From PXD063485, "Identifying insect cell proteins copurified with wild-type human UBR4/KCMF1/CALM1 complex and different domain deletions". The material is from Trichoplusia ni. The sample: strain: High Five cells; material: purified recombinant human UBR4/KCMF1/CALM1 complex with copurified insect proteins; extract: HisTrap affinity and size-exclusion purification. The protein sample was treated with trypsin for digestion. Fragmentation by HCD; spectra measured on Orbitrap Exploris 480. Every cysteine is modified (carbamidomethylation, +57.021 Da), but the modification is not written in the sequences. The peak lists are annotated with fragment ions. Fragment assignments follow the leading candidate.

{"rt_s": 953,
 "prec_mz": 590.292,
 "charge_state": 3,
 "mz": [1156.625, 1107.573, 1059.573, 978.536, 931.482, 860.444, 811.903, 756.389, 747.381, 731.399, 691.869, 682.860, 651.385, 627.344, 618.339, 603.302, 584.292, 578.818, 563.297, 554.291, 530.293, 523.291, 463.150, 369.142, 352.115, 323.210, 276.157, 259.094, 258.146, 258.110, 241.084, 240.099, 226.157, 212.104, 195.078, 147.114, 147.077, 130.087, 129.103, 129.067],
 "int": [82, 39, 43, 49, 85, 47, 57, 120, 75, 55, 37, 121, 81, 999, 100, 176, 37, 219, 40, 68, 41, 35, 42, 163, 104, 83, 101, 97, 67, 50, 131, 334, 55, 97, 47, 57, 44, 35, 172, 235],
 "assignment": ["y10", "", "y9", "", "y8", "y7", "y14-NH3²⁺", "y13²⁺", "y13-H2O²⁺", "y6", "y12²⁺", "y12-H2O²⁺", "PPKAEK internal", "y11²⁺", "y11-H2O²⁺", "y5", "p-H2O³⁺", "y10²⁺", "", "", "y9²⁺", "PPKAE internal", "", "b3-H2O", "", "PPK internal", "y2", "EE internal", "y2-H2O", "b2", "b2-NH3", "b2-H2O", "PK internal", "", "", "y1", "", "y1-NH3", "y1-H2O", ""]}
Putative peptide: EQEEPPKAEKPTEEK
Certainty: high, 99%
Modified residues: none
Elemental formula: C75H121N19O30
Monoisotopic mass: 1767.8527 Da
Protein match: Venom dipeptidyl peptidase 4 (LOC113501552, A0A7E5WD01)
Position in protein: 340-354
Order not shown by the fragments: E1-Q2, P11-E13